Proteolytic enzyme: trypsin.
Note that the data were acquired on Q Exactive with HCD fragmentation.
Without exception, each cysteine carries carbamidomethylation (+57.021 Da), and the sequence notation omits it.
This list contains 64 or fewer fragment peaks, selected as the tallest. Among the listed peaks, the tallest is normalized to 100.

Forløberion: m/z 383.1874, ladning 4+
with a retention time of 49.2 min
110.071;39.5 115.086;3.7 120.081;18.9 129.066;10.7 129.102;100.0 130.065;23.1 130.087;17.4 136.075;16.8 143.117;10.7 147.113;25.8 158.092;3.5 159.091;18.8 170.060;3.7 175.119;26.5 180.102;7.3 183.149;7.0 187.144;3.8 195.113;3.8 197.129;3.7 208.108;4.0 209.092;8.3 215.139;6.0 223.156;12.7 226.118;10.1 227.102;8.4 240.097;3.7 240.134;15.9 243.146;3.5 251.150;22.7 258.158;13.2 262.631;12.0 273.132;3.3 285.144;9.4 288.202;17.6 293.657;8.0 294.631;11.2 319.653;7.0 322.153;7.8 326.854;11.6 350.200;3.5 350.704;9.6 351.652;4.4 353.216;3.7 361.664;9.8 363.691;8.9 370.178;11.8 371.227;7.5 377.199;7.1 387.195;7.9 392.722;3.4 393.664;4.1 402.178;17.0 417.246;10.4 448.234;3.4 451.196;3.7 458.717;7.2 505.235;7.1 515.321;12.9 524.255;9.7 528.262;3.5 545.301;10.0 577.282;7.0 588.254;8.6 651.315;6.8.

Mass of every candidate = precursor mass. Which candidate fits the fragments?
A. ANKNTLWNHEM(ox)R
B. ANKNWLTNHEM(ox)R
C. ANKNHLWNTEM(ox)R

B.

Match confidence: firm
Assigned peaks: 110.071 imm. H; 158.092 a2; 159.091 imm. W; 175.119 y1; 258.158 y2-CH4SO; 262.631 y4-CH4SO 2+; 294.631 y4 2+; 319.653 y5-CH4SO 2+; 322.153 y2; 351.652 y5 2+; 370.178 y6-CH4SO 2+; 387.195 y3-CH4SO; 393.664 y6-NH3 2+; 402.178 y6 2+; 451.196 y3; 458.717 y7 2+; 524.255 y4-CH4SO; 588.254 y4